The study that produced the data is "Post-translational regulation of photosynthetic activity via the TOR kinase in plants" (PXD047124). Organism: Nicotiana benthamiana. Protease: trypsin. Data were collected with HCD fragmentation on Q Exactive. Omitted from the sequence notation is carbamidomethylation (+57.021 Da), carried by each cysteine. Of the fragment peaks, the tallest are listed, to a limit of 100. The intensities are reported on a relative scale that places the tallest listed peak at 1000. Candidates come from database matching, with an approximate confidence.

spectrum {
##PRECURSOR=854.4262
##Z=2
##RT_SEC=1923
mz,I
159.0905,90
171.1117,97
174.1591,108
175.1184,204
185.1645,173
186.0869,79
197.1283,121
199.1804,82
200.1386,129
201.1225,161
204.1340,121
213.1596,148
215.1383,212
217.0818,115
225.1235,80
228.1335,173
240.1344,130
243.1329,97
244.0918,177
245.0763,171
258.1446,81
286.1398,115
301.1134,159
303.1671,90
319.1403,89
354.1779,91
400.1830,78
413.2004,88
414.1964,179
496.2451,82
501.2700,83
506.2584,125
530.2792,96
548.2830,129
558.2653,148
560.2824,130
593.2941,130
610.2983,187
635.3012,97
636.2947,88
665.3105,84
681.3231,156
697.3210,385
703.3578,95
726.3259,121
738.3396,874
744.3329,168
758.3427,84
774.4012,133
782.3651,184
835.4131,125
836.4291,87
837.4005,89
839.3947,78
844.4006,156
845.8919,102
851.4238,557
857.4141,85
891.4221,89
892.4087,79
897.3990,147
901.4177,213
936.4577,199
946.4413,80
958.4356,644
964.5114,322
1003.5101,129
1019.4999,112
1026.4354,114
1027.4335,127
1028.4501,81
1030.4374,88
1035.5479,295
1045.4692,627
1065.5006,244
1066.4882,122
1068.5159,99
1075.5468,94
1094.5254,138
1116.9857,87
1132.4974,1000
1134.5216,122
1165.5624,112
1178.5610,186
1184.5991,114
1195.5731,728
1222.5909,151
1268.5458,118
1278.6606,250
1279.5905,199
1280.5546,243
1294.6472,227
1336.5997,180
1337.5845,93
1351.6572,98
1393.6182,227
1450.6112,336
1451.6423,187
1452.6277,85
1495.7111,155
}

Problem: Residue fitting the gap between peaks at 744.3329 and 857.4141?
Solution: The gap is 113.0812, which matches leucine or isoleucine (L/I), residue mass 113.0841.

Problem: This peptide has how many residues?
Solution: It contains 17 residues.

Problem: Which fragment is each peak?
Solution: 681.3231 [y7]; 738.3396 [y8 +G]; 851.4238 [y9 +I]; 964.5114 [y10 +L]; 1035.5479 [y11 +A]; 1195.5731 [y12 +C]; 1294.6472 [y13 +V]; 171.1117 [b2 +IG]; 286.1398 [b3 +D]; 414.1964 [b4 +Q]; 744.3329 [b7 +VCA]; 857.4141 [b8 +L]; 1178.5610 [y12-NH3]; 496.2451 [b5-NH3]; 726.3259 [b7-H2O]; 839.3947 [b8-H2O]; 258.1446 [a3]; 228.1335 [internal-IGG]; 301.1134 [internal-GDQ]; 400.1830 [internal-GDQV]

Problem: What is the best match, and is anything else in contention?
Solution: IGDQVCALIGGGGYAEK, 99%

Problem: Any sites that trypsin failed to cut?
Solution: No, none.

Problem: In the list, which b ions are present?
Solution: b2, b3, b4, b7 and b8.

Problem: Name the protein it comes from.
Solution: Quinone oxidoreductase PIG3 (LOC107829020, A0A1S4DEZ2, Nicotiana tabacum), residues 81 to 97.

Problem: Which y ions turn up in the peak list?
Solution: y7, y8, y9, y10, y11, y12 and y13.